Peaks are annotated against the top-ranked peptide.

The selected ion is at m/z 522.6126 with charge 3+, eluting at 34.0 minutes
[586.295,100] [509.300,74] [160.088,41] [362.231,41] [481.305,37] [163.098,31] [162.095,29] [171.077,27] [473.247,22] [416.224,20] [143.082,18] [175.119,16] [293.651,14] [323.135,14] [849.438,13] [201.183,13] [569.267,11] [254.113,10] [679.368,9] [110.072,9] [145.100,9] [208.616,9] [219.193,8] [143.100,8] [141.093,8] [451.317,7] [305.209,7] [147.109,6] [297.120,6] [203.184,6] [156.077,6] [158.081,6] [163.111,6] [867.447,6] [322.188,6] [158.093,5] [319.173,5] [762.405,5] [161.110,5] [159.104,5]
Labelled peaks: [(175.119, "y1"), (319.173, "y3"), (160.088, "y3++"), (416.224, "y4"), (208.616, "y4++"), (473.247, "y5"), (586.295, "y6"), (293.651, "y6++"), (362.231, "b1"), (509.300, "b2"), (679.368, "b4"), (867.447, "b6"), (158.093, "y1-NH3"), (569.267, "y6-NH3"), (762.405, "b5-H2O"), (849.438, "b6-H2O"), (481.305, "a2"), (143.082, "int P[Oxidation]G-CO"), (171.077, "int P[Oxidation]G")]
Assignment: [iTRAQ8plex]-GFP[Oxidation]GTSLP[Oxidation]GPSGR
Estimated confidence: leaning, 75%

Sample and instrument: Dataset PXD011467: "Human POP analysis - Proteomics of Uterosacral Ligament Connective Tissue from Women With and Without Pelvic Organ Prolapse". The origin of the sample is Homo sapiens. Sample conditions: material: uterosacral ligament connective tissue. Protein digestion was performed with trypsin. The instrument used was Q Exactive.